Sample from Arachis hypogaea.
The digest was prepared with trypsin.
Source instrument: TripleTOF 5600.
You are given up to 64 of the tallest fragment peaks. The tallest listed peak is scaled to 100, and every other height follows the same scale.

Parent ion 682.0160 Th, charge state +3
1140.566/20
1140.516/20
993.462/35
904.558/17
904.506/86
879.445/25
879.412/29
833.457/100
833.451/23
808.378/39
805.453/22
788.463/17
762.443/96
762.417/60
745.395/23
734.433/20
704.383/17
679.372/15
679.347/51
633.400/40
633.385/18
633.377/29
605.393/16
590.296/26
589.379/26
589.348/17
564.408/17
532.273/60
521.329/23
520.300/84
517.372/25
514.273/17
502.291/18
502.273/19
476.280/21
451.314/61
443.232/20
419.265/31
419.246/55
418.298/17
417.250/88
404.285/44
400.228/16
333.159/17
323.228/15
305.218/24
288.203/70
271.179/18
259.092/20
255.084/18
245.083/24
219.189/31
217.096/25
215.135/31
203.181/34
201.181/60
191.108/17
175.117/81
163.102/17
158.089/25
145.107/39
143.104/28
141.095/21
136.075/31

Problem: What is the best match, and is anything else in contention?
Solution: (+304.21)-NTLEAAFNAEFN(+0.98)EIR
Conf.: 99%

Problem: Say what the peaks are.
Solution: y1 = 175.117; y2 = 288.203; y3 = 417.250; y4 = 532.273; y5 = 679.347; y6 = 808.378; y7 = 879.412; y8 = 993.462; y9 = 1140.516; b2 = 520.300; b3 = 633.385; b4 = 762.443; b5 = 833.457; b6 = 904.506; y1-NH3 = 158.089; y2-NH3 = 271.179; b2-H2O = 502.291; b4-NH3 = 745.395; a3 = 605.393; a4 = 734.433

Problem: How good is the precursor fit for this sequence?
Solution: The error is +2.2 ppm relative to the theoretical m/z of 682.0145.

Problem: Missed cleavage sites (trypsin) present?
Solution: Zero.

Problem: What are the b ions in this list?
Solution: b2, b3, b4, b5 and b6.

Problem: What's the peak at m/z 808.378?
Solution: Ion: y6. m/z: 808.378. Corresponds to the last 6 residues (EFNEIR), charge 1+.